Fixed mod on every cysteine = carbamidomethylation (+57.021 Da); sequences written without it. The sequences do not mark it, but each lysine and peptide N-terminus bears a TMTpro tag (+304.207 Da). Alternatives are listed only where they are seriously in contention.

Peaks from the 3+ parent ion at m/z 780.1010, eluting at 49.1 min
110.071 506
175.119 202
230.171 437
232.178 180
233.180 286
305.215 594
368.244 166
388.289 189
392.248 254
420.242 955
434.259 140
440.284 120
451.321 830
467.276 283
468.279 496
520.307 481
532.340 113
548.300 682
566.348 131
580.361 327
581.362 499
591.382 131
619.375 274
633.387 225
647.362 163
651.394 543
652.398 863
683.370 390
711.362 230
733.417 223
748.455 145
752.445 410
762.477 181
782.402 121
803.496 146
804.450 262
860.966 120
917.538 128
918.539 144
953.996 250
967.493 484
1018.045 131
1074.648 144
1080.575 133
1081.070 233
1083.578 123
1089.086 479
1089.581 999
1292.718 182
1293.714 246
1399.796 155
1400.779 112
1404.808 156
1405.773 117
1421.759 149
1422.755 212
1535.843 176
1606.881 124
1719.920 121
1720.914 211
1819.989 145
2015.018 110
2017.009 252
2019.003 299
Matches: {"SQVNALEGELEEQRK": "very strong"}
Mods: only the fixed ones
Molecular formula: C87[13C]14H170N24[15N]4O34
Intensity explained: 25%
Bond coverage: 9 of 14
Protein: Huntingtin-interacting protein 1-related protein (HIP1R, O75146)
Organism: Homo sapiens
Measured neutral mass: 2337.281 Da
Stretches of unproven order: G8-E12, Q13-R14
Peak identities:
451.321 → y1
368.244 → y3++
1292.718 → y8
1421.759 → y9
1719.920 → y12
392.248 → b1
520.307 → b2
619.375 → b3
733.417 → b4
804.450 → b5
917.538 → b6
591.382 → a3
305.215 → whole tag
918.539 → b6 isotope
1293.714 → y8 isotope
1422.755 → y9 isotope
1720.914 → y12 isotope

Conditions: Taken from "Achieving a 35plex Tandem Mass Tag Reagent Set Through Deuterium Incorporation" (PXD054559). The sample was obtained from Homo sapiens. The sample: material: cells. Proteins were subjected to digestion with trypsin. Which fragmentation method? HCD.